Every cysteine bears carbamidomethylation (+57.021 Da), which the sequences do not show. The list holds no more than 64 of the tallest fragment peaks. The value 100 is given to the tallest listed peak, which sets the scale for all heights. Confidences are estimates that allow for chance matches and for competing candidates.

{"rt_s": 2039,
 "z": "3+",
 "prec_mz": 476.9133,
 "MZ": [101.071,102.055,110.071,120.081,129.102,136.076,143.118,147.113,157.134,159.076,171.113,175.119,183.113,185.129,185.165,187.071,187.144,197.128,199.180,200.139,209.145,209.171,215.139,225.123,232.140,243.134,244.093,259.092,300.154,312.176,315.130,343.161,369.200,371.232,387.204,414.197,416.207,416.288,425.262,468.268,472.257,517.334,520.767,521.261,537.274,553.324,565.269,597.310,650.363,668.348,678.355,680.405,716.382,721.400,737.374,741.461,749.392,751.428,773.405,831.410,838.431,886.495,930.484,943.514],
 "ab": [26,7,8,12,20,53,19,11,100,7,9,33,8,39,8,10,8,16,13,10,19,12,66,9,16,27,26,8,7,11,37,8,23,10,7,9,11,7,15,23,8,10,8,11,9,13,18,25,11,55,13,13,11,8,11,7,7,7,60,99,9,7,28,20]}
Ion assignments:
  101.071 Q immonium
  102.055 E immonium
  110.071 H immonium
  136.076 Y immonium
  157.134 a2
  159.076 int AD-CO
  175.119 y1
  185.129 b2
  187.071 int AD
  232.140 y2
  244.093 int DQ
  300.154 int LAD
  315.130 int ADQ
  343.161 int DQV
  369.200 y3
  414.197 int ADQV
  416.207 y7^2
  468.268 y4
  520.767 y9-H2O^2
  521.261 y9-NH3^2
  597.310 y5
  668.348 y6
  831.410 y7
  930.484 y8
Proposed sequence: ALADQVYAEVHGR
Estimated confidence: confident
Modifications: none; Formula: C62H97N19O20; Matched intensity: 54%; Bonds covered: 9 of 12; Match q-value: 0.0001
Looks chimeric with: LEELGIGYQLHR/3 at m/z 476.59, with b2 243.134, y2 312.176, y3 425.262, y4 553.324, y5 716.382, y6 773.405, y7 886.495, y8 943.514

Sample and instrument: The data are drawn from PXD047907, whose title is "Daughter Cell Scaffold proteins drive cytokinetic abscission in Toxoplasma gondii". The specimen is from Toxoplasma gondii GT1. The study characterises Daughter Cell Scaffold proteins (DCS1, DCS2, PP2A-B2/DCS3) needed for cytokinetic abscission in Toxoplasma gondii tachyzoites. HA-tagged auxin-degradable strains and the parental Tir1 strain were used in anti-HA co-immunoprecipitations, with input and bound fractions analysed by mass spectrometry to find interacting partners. Conditions of this sample: material: tachyzoites. The protein sample was treated with trypsin for digestion. The instrument was Q Exactive.